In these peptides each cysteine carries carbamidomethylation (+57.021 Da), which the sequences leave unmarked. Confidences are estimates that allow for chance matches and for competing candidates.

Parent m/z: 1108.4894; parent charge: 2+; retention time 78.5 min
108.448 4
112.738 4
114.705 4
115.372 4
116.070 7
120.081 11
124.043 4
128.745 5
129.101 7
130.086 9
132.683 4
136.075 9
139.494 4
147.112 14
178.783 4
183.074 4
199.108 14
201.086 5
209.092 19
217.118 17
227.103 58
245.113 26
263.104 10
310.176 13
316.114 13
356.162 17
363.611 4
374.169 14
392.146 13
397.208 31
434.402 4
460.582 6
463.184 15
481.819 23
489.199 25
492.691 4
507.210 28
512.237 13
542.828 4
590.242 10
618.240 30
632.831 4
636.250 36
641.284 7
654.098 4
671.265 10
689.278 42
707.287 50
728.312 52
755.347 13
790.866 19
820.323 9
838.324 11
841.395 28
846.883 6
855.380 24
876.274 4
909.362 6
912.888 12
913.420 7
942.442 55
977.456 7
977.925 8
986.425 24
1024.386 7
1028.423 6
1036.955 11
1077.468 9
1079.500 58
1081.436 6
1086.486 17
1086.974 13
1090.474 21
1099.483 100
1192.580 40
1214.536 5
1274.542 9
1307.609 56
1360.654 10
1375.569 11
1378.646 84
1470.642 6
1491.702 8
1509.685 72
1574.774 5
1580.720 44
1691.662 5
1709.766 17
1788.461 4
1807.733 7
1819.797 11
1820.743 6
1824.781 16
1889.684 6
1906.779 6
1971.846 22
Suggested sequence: [+42.0106]-TTFDEAMADLHTLSEDSYK
Est. probability: 99%
Runners-up: none close
Chemical formula: C95H142N22O37S | Error: +0.7 ppm | Share of listed intensity explained: 83% | Taxon: Homo sapiens
Fragment annotation: 1099.48 prec-H2O 2+; 1378.65 y12; 1509.69 y13; 227.10 b2-H2O; 1079.50 y9; 1307.61 y11; 942.44 y8; 728.31 y6; 707.29 b6; 1580.72 y14; 689.28 b6-H2O; 1192.58 y10; 636.25 b5; 397.21 y3; 618.24 b5-H2O; 841.40 y7; 507.21 b4; 245.11 b2; 489.20 b4-H2O; 986.43 y17 2+; 855.38 y15 2+; 1971.85 y17; 790.87 y14 2+; 1709.77 y15; 217.12 a2; 1824.78 y16; 463.18 int. FDEA; 374.17 b3-H2O; 147.11 y1; 512.24 y4; 392.15 int. FDE; 310.18 y2; 755.35 y13 2+; 316.11 int. DEA; 912.89 y16 2+; 1819.80 b16; 1036.96 y18 2+; 120.08 imm F; 1375.57 b12; 838.32 b7; 1360.65 y12-H2O; 263.10 int. FD; 1274.54 b11; 130.09 y1-NH3; 820.32 b7-H2O; 136.08 imm Y; 977.93 y17-NH3 2+; 1491.70 y13-H2O; 641.28 y5; 129.10 y1-H2O; 1024.39 b9; 116.07 a1; 1807.73 y16-NH3; 1470.64 b13-H2O; 909.36 b8; 1906.78 b17; 846.88 y15-NH3 2+; 201.09 int. EA

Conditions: Material from Homo sapiens was analysed. Digestion: trypsin. The peptide ions were fragmented by HCD.